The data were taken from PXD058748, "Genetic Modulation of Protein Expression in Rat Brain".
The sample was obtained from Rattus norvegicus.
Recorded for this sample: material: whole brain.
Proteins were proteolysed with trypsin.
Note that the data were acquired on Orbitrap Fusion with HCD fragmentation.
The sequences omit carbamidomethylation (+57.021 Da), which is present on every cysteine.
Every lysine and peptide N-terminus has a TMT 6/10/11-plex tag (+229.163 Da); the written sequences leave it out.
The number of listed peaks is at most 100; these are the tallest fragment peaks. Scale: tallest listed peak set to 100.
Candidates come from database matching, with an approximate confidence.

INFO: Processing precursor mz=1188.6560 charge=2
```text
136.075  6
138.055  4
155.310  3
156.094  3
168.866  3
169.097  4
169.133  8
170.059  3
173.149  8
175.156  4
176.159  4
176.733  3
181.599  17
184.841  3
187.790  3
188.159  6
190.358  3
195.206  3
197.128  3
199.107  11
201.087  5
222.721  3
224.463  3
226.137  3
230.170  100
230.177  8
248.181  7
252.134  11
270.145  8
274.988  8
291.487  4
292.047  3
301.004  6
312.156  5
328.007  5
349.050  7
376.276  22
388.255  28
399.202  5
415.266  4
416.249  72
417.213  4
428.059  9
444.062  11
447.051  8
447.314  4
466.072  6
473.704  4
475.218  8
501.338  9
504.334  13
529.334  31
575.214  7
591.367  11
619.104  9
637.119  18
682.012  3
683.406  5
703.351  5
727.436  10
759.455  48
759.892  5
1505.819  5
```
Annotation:
230.170 cleaved tag
416.249 b1
759.455 y6
529.334 b2
388.255 a1
376.276 y1
504.334 y3
591.367 y4
252.134 TPA-H2O internal
727.436 b4
501.338 a2
270.145 TPA internal
475.218 PVYD internal
136.075 imm. Y
417.213 PATF internal
447.314 y2
Likeliest peptide: WLPTPATFPVYDPASGAK (probable, 90%)
Mods: only the fixed ones
Chemical formula: C108[13C]8H172N22[15N]2O29
Monoisotopic mass: 2375.2931 Da
Error: +1.8 ppm
Bonds covered: 8 of 17
Organism: Rattus norvegicus
Residues the ladder does not order: P3-T4, P5-D12, P13-A14